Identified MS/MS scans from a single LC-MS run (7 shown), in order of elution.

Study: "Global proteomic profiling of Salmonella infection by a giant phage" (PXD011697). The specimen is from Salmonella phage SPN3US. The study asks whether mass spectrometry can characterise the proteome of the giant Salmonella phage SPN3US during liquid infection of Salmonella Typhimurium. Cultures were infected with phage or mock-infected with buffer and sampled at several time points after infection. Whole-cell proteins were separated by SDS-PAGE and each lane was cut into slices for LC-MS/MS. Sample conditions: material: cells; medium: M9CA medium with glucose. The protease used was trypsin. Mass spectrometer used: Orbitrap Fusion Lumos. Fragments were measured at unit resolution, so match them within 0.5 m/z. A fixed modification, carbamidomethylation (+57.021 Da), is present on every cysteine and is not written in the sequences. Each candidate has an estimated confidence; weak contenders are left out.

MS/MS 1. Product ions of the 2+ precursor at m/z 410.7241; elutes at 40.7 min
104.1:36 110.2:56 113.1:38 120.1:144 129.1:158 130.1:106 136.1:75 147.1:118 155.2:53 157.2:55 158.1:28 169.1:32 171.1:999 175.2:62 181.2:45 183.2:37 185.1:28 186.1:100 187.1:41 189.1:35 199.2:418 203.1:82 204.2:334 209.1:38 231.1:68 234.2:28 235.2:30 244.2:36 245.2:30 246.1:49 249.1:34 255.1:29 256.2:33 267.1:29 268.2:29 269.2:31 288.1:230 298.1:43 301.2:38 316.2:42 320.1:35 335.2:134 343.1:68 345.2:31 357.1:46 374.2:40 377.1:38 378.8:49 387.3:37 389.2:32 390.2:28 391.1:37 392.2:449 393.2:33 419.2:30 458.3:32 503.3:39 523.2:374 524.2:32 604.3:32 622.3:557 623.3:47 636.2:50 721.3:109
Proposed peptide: VVVMGMGK
Confidence: 99%
Alternative assignments: none in contention
Fragment ions: 104.1 is imm. M, 129.1 is y(1)-H2O, 147.1 is y(1), 171.1 is a(2), 181.2 is b(2)-H2O, 186.1 is y(2)-H2O, 199.2 is b(2), 204.2 is y(2), 298.1 is b(3), 335.2 is y(3), 392.2 is y(4), 393.2 is y(4) 13C, 458.3 is a(5), 523.2 is y(5), 524.2 is y(5) 13C, 622.3 is y(6), 623.3 is y(6) 13C, 721.3 is y(7)

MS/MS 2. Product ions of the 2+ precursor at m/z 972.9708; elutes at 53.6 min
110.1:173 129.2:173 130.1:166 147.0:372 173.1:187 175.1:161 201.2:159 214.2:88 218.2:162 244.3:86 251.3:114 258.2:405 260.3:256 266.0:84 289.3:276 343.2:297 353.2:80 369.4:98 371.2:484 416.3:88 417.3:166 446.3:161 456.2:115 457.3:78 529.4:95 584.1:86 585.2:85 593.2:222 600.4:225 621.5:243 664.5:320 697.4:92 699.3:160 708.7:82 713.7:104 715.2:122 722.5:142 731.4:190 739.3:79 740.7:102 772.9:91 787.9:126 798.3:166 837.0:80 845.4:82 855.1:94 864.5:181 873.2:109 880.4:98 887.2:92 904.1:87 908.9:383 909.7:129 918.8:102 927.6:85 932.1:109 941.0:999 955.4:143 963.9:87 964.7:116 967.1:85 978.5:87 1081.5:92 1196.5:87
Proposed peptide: SIGLIHQDNSTDAM(+15.99)GEIK
Confidence: 99%
Alternative assignments: none in contention
Fragment ions: 110.1 is imm. H, 129.2 is y(1)-H2O, 147.0 is y(1), 173.1 is a(2), 201.2 is b(2), 258.2 is b(3), 260.3 is y(2), 343.2 is a(4), 353.2 is b(4)-H2O, 371.2 is b(4), 446.3 is y(4), 593.2 is y(5), 621.5 is b(6), 664.5 is y(6), 731.4 is b(7)-H2O or y(13)^2, 787.9 is y(14)^2, 864.5 is b(8), 873.2 is y(16)^2, 880.4 is y(8), 963.9 is precursor-H2O^2, 978.5 is b(9), 1081.5 is y(10), 1196.5 is y(11)

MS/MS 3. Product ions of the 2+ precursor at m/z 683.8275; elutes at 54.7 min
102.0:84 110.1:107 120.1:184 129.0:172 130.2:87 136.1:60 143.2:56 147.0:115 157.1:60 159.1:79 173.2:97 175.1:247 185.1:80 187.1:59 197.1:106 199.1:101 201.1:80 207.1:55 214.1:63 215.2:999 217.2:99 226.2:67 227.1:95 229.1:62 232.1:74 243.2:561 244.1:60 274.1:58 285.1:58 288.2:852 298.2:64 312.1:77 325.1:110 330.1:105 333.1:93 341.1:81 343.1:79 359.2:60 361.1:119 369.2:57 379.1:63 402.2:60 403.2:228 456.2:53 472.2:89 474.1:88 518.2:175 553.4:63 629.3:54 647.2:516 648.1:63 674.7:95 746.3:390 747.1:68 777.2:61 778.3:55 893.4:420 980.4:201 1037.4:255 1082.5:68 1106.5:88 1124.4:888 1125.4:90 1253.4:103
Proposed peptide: LESGSFVEDDLR
Confidence: 99%
Alternative assignments: none in contention
Fragment ions: 120.1 is imm. F, 157.1 is y(1)-H2O, 175.1 is y(1), 215.2 is a(2), 243.2 is b(2), 288.2 is y(2), 312.1 is b(3)-H2O, 330.1 is b(3), 359.2 is a(4), 369.2 is b(4)-H2O, 403.2 is y(3), 456.2 is b(5)-H2O, 474.1 is b(5), 518.2 is y(4), 629.3 is y(5)-H2O, 647.2 is y(5), 648.1 is y(5) 13C, 674.7 is precursor-H2O^2, 746.3 is y(6), 747.1 is y(6) 13C, 893.4 is y(7), 980.4 is y(8), 1037.4 is y(9), 1106.5 is y(10)-H2O, 1124.4 is y(10), 1125.4 is y(10) 13C, 1253.4 is y(11)

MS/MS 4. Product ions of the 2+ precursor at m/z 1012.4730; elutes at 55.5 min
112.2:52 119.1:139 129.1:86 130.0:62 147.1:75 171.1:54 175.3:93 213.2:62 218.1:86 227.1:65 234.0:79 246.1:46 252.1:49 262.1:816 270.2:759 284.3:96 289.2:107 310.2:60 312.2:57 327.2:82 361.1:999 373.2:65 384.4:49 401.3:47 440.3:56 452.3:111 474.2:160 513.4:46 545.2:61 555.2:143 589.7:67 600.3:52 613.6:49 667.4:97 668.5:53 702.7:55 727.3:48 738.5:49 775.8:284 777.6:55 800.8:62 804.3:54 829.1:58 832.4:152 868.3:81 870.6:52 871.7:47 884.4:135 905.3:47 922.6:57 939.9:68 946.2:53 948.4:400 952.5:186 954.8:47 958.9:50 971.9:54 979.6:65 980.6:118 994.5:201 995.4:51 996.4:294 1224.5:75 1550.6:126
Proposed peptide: TCVLPGGDIDGSREDYAAK
Confidence: 99%
Alternative assignments: none in contention
Fragment ions: 129.1 is y(1)-H2O, 147.1 is y(1), 218.1 is y(2), 234.0 is a(2), 262.1 is b(2), 289.2 is y(3), 361.1 is b(3), 452.3 is y(4), 474.2 is b(4), 600.3 is a(6), 667.4 is b(7)-H2O, 668.5 is b(7)-H2O 13C, 727.3 is y(14)^2, 775.8 is y(15)^2, 832.4 is y(16)^2, 868.3 is b(16)^2, 996.4 is y(9), 1224.5 is y(11), 1550.6 is y(15)

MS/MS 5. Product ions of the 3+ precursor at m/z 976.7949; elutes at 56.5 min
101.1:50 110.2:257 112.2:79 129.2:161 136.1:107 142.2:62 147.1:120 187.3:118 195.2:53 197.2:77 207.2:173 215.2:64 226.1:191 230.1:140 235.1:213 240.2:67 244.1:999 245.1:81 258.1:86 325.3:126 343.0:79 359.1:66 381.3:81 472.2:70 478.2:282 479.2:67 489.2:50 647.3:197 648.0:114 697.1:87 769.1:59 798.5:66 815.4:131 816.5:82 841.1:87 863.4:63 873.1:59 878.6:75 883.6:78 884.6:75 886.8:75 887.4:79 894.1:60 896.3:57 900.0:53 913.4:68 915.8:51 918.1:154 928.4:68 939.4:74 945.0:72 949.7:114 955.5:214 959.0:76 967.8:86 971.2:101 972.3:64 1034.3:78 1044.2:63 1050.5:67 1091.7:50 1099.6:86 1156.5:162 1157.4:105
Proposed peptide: LTQEQM(+15.99)DNFRQEVHGNGLSSYPHPK
Confidence: 99%
Alternative assignments: none in contention
Fragment ions: 110.2 is imm. H, 129.2 is y(1)-H2O, 136.1 is imm. Y, 147.1 is y(1), 215.2 is b(2), 226.1 is y(2)-H2O, 244.1 is y(2), 325.3 is b(3)-H2O, 343.0 is b(3), 381.3 is y(3), 472.2 is b(4), 478.2 is y(4), 479.2 is y(4) 13C, 647.3 is y(12)^2, 697.1 is y(13)^2, 815.4 is y(7), 816.5 is y(7) 13C, 886.8 is b(14)^2, 928.4 is y(8), 1091.7 is y(19)^2, 1099.6 is y(10), 1156.5 is y(11), 1157.4 is y(11) 13C

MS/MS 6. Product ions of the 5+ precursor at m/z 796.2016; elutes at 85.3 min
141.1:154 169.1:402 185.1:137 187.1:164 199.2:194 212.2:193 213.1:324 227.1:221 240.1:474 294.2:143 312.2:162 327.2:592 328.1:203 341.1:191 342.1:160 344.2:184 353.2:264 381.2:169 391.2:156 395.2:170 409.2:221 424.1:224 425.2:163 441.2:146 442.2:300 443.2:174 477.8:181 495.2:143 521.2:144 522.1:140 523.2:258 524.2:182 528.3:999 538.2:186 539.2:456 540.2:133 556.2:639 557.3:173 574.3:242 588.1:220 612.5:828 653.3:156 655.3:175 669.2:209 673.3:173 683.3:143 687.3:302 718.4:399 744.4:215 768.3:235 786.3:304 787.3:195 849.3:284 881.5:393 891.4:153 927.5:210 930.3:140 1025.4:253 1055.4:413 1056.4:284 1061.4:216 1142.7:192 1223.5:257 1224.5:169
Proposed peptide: LTEDDIVPAAIPENTNPPLTNPNDPDPAPVDHVITFK
Confidence: 90%
Alternative assignments: none in contention
Fragment ions: 187.1 is a(2), 294.2 is y(2), 344.2 is b(3), 395.2 is y(3), 441.2 is b(4)-H2O, 528.3 is y(9)^2, 556.2 is b(5)-H2O, 557.3 is b(5)-H2O 13C, 574.3 is b(5), 612.5 is y(11)^2, 669.2 is b(6)-H2O, 687.3 is b(6), 718.4 is y(13)^2, 744.4 is y(6), 768.3 is b(7)-H2O, 786.3 is b(7), 787.3 is b(7) 13C, 881.5 is y(16)^2, 1025.4 is b(10), 1055.4 is y(9), 1056.4 is y(9) 13C, 1142.7 is y(21)^2, 1223.5 is y(11), 1224.5 is y(11) 13C

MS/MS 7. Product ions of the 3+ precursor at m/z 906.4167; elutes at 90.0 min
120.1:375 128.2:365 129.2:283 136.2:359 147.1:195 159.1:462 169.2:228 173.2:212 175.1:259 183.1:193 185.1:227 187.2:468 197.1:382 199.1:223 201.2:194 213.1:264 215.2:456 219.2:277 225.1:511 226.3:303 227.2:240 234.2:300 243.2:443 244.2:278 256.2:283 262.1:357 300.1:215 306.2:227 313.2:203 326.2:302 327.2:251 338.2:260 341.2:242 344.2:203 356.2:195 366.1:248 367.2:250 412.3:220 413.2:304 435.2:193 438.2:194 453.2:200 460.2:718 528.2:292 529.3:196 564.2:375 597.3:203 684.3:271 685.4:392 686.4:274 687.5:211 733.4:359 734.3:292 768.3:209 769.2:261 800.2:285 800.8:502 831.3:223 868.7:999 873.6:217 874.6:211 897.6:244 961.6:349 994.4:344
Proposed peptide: LTESFAM(+15.99)WPGASVSGWYFSHPESK
Confidence: 90%
Alternative assignments: none in contention
Fragment ions: 120.1 is imm. F, 136.2 is imm. Y, 147.1 is y(1), 159.1 is imm. W, 187.2 is a(2), 197.1 is b(2)-H2O, 215.2 is b(2), 234.2 is y(2), 326.2 is b(3)-H2O, 344.2 is b(3), 413.2 is b(4)-H2O, 460.2 is y(4), 528.2 is y(14)^3, 597.3 is y(5), 684.3 is y(6), 831.3 is y(7), 868.7 is y(16)^2, 961.6 is y(17)^2, 994.4 is y(8)